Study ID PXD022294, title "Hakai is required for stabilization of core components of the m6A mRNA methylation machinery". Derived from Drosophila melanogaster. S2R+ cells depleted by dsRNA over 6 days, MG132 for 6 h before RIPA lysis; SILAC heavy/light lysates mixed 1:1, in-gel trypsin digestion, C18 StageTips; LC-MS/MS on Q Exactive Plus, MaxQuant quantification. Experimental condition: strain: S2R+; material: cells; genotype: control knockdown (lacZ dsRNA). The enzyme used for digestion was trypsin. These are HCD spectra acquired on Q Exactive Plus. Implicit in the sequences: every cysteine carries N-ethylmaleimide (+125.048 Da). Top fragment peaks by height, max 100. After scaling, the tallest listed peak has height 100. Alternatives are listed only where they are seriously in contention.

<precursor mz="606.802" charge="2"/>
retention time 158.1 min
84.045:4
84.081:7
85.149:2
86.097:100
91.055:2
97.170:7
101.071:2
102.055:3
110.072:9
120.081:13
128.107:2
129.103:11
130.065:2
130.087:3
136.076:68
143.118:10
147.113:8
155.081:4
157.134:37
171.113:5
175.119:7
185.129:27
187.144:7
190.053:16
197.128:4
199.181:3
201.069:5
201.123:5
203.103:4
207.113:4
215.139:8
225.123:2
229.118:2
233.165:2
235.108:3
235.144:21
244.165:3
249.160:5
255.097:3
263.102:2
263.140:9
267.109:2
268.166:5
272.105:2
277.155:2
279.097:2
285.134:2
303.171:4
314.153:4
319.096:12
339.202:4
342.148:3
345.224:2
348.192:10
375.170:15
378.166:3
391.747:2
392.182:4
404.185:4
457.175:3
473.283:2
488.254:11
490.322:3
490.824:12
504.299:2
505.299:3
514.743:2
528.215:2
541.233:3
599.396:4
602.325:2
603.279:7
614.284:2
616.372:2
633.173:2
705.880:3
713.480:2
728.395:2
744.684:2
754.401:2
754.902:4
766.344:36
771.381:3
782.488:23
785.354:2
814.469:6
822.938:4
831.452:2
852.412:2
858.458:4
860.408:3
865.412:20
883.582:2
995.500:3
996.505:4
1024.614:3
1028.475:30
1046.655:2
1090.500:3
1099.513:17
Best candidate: LAYVYDLCK (confident, 99%)
Modifications: only the fixed ones; Calculated monoisotopic mass: 1211.5896 Da; Backbone bonds with an ion: 8 of 8
Ion assignments: 84.081: K-NH3 immonium, 86.097: L/I immonium, 129.103: y1-H2O, 130.087: y1-NH3, 136.076: Y immonium, 147.113: y1, 157.134: a2, 185.129: b2, 201.123: int DL-CO, 207.113: int AY-CO, 229.118: int DL, 235.108: int AY, 235.144: int YV-CO, 263.140: int YV, 279.097: int YD, 314.153: int LC-CO, 342.148: int LC, 348.192: b3, 375.170: y2, 378.166: int VYD, 392.182: int YDL, 457.175: int DLC, 488.254: y3, 514.743: y7++, 541.233: int YVYD, 603.279: y4, 766.344: y5, 865.412: y6, 1028.475: y7, 1099.513: y8